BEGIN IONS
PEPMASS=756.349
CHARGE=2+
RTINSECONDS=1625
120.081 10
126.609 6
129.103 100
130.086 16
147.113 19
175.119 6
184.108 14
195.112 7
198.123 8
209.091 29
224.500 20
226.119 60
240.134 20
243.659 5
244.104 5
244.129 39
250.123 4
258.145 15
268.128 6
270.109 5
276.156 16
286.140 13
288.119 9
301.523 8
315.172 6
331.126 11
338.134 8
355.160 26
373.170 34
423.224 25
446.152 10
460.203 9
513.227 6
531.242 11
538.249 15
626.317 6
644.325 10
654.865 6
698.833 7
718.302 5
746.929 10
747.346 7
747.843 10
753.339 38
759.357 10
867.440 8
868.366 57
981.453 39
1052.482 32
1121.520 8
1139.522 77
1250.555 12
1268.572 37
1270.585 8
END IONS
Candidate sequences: {"DKESAIDSQDFEK": "99%"}
Mods: none | Chemical formula: C63H98N16O27 | Theoretical neutral mass: 1510.6787 Da | Bonds covered: 11 of 12 | Taxon: Streptomyces peucetius | Neutral mass: 1510.683 Da
Labelled peaks: y1 147.113, y2 276.156, y3 423.224, y4 538.249, y6 753.339, y7 868.366, y8 981.453, y9 1052.482, y10 1139.522, y11 1268.572, y12 2+ 698.833, b2 244.129, b3 373.170, b4 460.203, b5 531.242, b6 644.325, b7 759.357, y1-H2O 129.103, y1-NH3 130.086, y2-H2O 258.145, y10-H2O 1121.520, y11-H2O 1250.555, b2-H2O 226.119, b3-H2O 355.160, b5-H2O 513.227, b6-H2O 626.317, precursor-H2O 2+ 747.346, precursor-NH3 2+ 747.843, internal ESA-H2O 270.109, internal ESA 288.119, internal DSQ 331.126, internal DSQD 446.152, imm F 120.081

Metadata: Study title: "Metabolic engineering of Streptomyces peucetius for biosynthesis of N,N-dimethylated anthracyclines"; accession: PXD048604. The analysed material came from Streptomyces peucetius subsp. caesius. Digestion was done with trypsin. The mass spectrometer used was Q Exactive HF, with HCD as the fragmentation method.